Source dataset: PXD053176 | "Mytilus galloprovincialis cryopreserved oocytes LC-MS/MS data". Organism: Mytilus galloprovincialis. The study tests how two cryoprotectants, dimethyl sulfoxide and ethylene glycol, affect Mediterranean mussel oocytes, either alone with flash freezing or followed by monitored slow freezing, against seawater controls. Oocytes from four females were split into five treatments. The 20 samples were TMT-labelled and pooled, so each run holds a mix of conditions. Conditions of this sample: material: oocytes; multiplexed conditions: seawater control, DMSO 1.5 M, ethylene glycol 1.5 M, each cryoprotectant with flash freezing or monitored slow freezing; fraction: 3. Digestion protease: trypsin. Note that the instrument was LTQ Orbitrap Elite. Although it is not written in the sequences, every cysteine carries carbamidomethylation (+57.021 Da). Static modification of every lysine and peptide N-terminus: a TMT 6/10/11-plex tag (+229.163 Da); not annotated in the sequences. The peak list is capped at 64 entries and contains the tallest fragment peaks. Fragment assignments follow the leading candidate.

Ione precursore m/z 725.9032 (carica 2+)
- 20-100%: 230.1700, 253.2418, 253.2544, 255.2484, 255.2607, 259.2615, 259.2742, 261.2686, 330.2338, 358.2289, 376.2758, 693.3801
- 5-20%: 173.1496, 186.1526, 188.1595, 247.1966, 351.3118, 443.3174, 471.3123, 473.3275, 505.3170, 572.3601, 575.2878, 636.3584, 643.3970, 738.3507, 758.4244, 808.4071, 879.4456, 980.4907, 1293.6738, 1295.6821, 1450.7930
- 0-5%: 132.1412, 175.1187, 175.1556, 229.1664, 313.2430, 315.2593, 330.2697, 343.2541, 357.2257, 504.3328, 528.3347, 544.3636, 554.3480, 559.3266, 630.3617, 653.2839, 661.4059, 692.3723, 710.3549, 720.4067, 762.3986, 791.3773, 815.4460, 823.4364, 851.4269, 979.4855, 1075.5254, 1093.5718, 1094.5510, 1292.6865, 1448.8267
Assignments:
230.1700 intact tag
330.2338 a1
358.2289 b1
376.2758 y1
443.3174 a2
471.3123 b2
505.3170 y2
544.3636 a3
554.3480 b3-H2O
572.3601 b3
636.3584 y3
643.3970 b4
693.3801 y4
758.4244 b5
791.3773 y5-NH3
808.4071 y5
815.4460 b6
879.4456 y6
980.4907 y7
1075.5254 b8
1093.5718 y8
1450.7930 precursor
Proposed peptides:
#1 QLTAN(deam)GMEK, probability 0.99
Modifications: deamidation on N5 | Bonds covered: 8 of 8 | Protein: Leucine-rich PPR motif-containing protein, mitochondrial (MGAL_10B060224, A0A8B6CJW3) | Location: 928-936 | Precursor neutral mass: 1449.792 Da